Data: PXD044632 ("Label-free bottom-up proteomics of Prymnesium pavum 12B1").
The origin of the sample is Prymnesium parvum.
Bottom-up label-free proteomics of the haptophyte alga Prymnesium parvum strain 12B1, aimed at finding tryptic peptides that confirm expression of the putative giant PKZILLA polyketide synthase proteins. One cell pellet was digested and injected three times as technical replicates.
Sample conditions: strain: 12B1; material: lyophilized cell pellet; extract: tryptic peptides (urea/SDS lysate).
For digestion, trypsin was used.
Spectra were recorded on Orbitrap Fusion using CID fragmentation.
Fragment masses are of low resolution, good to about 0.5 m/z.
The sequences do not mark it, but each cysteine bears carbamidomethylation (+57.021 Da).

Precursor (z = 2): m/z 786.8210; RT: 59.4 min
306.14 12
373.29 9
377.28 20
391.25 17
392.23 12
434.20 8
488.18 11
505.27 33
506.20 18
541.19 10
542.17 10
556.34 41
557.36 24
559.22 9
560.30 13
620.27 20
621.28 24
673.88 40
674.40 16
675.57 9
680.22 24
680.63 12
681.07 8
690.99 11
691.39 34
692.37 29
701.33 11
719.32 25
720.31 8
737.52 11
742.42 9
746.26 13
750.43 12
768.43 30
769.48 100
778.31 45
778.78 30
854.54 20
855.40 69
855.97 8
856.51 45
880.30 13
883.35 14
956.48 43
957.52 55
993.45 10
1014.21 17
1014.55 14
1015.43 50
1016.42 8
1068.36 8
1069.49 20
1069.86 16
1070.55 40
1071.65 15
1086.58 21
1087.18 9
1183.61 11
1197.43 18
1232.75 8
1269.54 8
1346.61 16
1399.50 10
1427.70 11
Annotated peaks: y2 (306.14); b4 (373.29); y3 (377.28); b5 (488.18); y4 (505.27); b6-H2O (541.19); b6 (559.22); y5 (620.27); y6 (691.39); b7-H2O (701.33); b7 (719.32); b7 13C (720.31); y13²⁺ (737.52); parent-H2O²⁺ (778.31); parent-NH3²⁺ (778.78); y7 (854.54); y8 (1014.55); b10 (1068.36); y11-H2O (1269.54)
Match: VDASDACYADQAMR
Confidence in the match: 0.99
Formula: C62H97N19O25S2
Calculated monoisotopic mass: 1571.6344 Da
Cleavages seen: 10 of 13
Taxon: Prymnesium parvum
Observed mass: 1571.627 Da
Order taken from the database: D2-S4, M13-R14